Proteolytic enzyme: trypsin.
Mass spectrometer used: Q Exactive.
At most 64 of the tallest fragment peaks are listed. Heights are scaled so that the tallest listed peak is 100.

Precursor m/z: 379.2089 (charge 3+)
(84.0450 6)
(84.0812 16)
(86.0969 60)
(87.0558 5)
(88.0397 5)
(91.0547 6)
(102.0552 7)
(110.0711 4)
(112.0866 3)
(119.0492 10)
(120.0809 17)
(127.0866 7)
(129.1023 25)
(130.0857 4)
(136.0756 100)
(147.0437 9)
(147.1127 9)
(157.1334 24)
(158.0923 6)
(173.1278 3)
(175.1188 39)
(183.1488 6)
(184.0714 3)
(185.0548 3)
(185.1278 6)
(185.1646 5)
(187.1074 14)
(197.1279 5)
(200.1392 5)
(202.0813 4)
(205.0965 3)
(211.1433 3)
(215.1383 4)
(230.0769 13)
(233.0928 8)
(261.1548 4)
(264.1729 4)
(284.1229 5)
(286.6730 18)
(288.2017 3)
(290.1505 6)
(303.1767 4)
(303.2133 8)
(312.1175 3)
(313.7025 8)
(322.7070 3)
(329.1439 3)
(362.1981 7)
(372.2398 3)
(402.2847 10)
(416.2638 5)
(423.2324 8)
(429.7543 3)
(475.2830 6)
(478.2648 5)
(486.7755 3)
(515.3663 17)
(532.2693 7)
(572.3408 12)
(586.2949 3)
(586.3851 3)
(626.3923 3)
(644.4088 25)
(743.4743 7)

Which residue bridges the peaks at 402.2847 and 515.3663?
The residue matching the gap of 113.0816 is leucine or isoleucine (L/I), residue mass 113.0841.

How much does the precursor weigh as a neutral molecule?
1134.605 Da; that is (m/z − 1.00728) times 3.

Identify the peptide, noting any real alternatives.
YNDVELVKR
Reliability: very high, 99%

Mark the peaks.
y1 175.1188, y2 303.2133, y3 402.2847, y4 515.3663, y5 644.4088, y5++ 322.7070, y6 743.4743, y6++ 372.2398, y7++ 429.7543, y8++ 486.7755, y1-NH3 158.0923, y5-H2O 626.3923, y5-H2O++ 313.7025, y8-NH3++ 478.2648, internal ND-CO 202.0813, internal ND 230.0769, internal NDV 329.1439, E-H2O immonium 84.0450, K-NH3 immonium 84.0812, L/I immonium 86.0969, N immonium 87.0558, D immonium 88.0397, E immonium 102.0552, R-NH3 immonium 112.0866, Y immonium 136.0756

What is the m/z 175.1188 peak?
At m/z 175.1188: y1, corresponding to the last residue (R), charge 1+.

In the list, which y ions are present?
y1, y2, y3, y4, y5, y6, y7 and y8.